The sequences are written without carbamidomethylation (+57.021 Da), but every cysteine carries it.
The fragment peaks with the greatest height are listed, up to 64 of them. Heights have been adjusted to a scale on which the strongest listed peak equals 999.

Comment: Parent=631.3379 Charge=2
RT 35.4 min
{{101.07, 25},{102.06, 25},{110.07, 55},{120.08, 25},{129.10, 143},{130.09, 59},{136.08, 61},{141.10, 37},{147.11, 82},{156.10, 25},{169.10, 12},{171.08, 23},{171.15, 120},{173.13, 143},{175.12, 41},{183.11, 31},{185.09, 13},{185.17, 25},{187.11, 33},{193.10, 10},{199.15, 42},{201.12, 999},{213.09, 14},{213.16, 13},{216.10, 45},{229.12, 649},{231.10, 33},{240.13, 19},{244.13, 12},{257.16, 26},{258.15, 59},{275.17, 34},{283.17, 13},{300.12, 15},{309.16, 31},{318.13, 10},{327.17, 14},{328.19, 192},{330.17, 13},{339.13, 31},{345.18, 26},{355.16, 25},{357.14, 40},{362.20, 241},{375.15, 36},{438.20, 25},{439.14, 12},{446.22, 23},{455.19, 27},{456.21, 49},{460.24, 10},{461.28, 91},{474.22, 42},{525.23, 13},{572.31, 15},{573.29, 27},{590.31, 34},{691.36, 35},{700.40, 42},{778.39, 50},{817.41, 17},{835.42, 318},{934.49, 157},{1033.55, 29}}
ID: DIVVGSTEVSQK
Est. probability: 99%
Molecular formula: C53H92N14O21; Calculated mass: 1260.6561 Da; Precursor error: +4.0 ppm; Explained intensity: 81%; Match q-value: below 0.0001
Marked peaks:
y1 147.11
y2 275.17
y3 362.20
y4 461.28
y5 590.31
y6 691.36
y7 778.39
y8 835.42
y9 934.49
y10 1033.55
b2 229.12
b3 328.19
y1-H2O 129.10
y1-NH3 130.09
y2-H2O 257.16
y2-NH3 258.15
y3-NH3 345.18
y5-H2O 572.31
y5-NH3 573.29
y8-H2O 817.41
a2 201.12
VS-H2O internal 169.10
VV-CO internal 171.15
IV-CO internal 185.17
VS internal 187.11
VV internal 199.15
TE-H2O internal 213.09
IV internal 213.16
SQ internal 216.10
TE internal 231.10
VGS internal 244.13
STE-H2O internal 300.12
STE internal 318.13
TEV internal 330.17
GSTE internal 375.15
Imm-Q 101.07
Imm-E 102.06

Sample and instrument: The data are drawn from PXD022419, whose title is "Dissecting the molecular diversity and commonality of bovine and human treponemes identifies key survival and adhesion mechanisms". Enzyme: trypsin. For these measurements the instrument was Q Exactive.